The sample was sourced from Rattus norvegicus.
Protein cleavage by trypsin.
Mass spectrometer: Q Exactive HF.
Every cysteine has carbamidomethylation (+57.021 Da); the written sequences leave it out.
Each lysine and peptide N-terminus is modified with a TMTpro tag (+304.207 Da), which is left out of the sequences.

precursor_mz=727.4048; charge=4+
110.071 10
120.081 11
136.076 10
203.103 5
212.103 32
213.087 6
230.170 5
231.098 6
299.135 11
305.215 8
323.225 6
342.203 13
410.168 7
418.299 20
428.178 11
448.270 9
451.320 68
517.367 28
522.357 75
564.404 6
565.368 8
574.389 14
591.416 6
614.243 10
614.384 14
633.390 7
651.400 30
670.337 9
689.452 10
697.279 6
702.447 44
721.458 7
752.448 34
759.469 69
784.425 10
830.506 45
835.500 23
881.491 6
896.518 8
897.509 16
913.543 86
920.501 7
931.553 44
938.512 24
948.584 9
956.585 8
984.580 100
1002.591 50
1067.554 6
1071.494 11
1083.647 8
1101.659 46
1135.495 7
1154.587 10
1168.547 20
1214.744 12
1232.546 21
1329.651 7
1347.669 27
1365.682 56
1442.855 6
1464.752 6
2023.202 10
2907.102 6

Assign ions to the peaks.
984.580: b8-H2O, 913.543: b7-H2O, 522.357: y2, 759.469: b5, 451.320: y1, 1365.682: y10, 1002.591: b8, 1101.659: b9, 830.506: b6, 931.553: b7, 702.447: b4, 752.448: y4, 212.103: int. PN, 651.400: y3, 517.367: b2, 1347.669: y10-H2O, 938.512: y6, 418.299: b1, 574.389: b3, 342.203: int. LLD, 1214.744: b10, 428.178: int. PNSE, 299.135: int. PNS, 614.243: int. PNSEGE, 1154.587: y8, 305.215: whole tag, 1083.647: b9-H2O, 633.390: y3-H2O, 920.501: y6-H2O, 231.098: int. ET, 1442.855: b12, 1067.554: y7, 881.491: y5, 1464.752: y11, 213.087: int. ET-H2O, 203.103: int. ET-CO

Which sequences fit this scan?
LVGQGATAVLLDVPNSEGETEAK
How sure: 99%
Likely co-fragmented peptide: LFVGNLPPDITEEEM(ox)R (3+, m/z 727.38): 565.368: b2, 721.458: b4, 835.500: b5, 948.584: b6, 1135.495: y9, 1232.546: y10